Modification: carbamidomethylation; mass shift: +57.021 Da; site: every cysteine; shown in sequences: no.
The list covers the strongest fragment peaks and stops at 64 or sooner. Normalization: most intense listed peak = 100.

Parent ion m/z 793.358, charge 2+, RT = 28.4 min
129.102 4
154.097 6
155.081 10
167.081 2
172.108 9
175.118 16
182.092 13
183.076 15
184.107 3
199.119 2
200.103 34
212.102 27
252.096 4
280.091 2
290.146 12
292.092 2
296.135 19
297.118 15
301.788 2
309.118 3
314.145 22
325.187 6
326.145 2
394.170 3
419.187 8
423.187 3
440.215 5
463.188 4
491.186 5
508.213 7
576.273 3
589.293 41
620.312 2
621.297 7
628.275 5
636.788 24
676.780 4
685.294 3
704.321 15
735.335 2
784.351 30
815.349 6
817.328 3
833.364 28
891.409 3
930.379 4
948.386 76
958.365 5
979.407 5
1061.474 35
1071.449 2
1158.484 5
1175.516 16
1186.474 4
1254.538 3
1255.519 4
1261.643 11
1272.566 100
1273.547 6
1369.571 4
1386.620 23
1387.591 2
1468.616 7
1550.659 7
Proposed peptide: QANPNIDEDGIEDR
Estimated probability: 99%
Mods: none | Formula: C63H100N20O28 | Monoisotopic mass: 1584.7016 Da | Share of listed intensity explained: 85% | Bond coverage: 11 of 13 | Protein: Vacuolar protein sorting-associated protein (SMACR_09548, A0A8S8ZY54)
Assigned peaks: y1 at 175.118 | y2 at 290.146 | y3 at 419.187 | y5 at 589.293 | y6 at 704.321 | y7 at 833.364 | y8 at 948.386 | y9 at 1061.474 | y10 at 1175.516 | y11 at 1272.566 | y11++ at 636.788 | y12 at 1386.620 | b2 at 200.103 | b3 at 314.145 | y7-H2O at 815.349 | y8-H2O at 930.379 | y10-NH3 at 1158.484 | y11-NH3++ at 628.275 | y12-NH3++ at 685.294 | b2-H2O at 182.092 | b2-NH3 at 183.076 | b3-H2O at 296.135 | b3-NH3 at 297.118 | b4-NH3 at 394.170 | b5-NH3 at 508.213 | b6-H2O at 620.312 | b6-NH3 at 621.297 | b7-H2O at 735.335 | b9-H2O at 979.407 | a2 at 172.108 | precursor-H2O++ at 784.351 | int(NP-CO) at 184.107 | int(NP) at 212.102 | int(PNI) at 325.187 | int(NPN) at 326.145 | int(PNID) at 440.215

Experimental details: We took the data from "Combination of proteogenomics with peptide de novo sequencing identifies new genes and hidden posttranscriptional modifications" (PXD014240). The sample comes from Sordaria macrospora. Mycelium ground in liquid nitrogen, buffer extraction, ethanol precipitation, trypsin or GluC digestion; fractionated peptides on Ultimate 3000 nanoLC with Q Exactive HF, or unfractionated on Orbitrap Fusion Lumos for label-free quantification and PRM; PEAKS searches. Digestion was done with trypsin.